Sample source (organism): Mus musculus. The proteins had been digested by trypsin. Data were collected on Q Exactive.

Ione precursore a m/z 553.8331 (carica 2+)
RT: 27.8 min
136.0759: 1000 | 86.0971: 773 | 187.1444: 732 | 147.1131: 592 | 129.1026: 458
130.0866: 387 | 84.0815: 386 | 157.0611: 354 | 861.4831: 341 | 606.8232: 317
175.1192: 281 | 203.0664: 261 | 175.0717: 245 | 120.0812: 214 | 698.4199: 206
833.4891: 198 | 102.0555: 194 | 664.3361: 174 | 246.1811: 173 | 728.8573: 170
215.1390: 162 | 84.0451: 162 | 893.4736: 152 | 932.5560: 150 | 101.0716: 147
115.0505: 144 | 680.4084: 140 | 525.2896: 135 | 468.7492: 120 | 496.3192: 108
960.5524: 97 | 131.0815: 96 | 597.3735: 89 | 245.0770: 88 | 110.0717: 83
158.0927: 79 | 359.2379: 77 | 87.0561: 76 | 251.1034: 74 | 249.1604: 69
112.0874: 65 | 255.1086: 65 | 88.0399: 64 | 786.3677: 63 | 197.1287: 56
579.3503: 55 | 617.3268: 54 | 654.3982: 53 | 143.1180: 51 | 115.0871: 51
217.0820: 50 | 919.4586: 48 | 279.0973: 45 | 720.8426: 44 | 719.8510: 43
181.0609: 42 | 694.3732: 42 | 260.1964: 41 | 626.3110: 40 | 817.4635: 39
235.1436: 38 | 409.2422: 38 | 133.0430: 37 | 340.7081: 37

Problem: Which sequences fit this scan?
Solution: {"DRLVLTYVK": "high"}

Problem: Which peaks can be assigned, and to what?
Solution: 147.1131 y1, 246.1811 y2, 409.2422 y3, 496.3192 y8(2+), 597.3735 b5, 698.4199 b6, 861.4831 b7, 960.5524 b8, 129.1026 y1-H2O, 130.0866 y1-NH3, 255.1086 b2-NH3, 680.4084 b6-H2O, 340.7081 b6-H2O(2+), 88.0399 a1, 833.4891 a7, 932.5560 a8, 84.0815 imm. K-NH3, 86.0971 imm. L/I, 112.0874 imm. R-NH3, 136.0759 imm. Y

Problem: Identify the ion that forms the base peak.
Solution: It is imm. Y at m/z 136.0759: the immonium ion of tyrosine.

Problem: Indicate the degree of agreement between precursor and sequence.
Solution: The calculated m/z is 553.8320, so the error is +1.9 ppm.

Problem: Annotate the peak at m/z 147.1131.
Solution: m/z 147.1131 is due to y1, that is, the last residue (K), charge 1+.

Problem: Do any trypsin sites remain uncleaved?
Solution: Number missed: 1, directly after R2.